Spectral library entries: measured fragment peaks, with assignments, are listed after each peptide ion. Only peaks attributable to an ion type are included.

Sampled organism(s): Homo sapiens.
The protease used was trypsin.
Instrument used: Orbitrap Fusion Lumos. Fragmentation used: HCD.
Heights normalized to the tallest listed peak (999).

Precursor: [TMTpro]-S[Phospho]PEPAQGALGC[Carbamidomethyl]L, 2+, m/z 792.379
274.121	152 = y2-H2O
292.132	576 = y2
305.214	417 = tag ion
331.142	159 = y3-H2O
349.153	178 = y3
462.236	107 = y4
472.212	93 = b1
600.330	539 = b3-H3PO4
670.313	88 = a3
698.307	999 = b3
768.420	187 = b5-H3PO4
866.394	148 = b5
896.478	197 = b6-H3PO4
897.479	212 = b6-H3PO4 isotope
1024.535	220 = b8-H3PO4
1122.510	105 = b8
1137.621	93 = b9-H3PO4
Estimated confidence: very strong, 99%